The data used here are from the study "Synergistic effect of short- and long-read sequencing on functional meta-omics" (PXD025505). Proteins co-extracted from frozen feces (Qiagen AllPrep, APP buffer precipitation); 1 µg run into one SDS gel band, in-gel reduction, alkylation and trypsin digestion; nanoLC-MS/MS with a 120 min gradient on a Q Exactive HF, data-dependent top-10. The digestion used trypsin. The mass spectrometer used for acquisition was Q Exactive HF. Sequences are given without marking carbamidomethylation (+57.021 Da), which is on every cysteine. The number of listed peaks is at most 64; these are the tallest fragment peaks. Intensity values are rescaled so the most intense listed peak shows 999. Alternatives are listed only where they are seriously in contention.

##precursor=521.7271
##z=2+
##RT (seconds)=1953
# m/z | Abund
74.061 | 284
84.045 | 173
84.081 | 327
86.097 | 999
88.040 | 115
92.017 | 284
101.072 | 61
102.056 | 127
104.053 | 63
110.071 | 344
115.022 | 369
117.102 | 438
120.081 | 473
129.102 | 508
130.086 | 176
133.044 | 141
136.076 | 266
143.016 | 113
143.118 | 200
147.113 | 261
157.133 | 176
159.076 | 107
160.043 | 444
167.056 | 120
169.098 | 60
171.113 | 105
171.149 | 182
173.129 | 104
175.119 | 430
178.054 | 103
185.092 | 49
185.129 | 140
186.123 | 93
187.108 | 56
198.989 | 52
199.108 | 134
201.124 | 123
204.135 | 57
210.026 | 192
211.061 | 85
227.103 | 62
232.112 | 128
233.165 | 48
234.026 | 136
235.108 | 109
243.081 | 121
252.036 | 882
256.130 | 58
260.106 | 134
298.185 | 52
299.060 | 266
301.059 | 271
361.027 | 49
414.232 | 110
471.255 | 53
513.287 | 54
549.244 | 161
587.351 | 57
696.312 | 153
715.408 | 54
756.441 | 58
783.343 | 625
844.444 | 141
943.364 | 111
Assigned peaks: imm. D (88.040) | imm. F (120.081) | imm. C(cam) (133.044) | y1 (175.119) | a2 (232.112) | b2 (260.106) | y4 (549.244) | y5 (696.312) | y6 (783.343) | y7 (943.364)
Peptide matches:
#1 VCSFCVDR: confident
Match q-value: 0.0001 | Observed mass: 1041.440 Da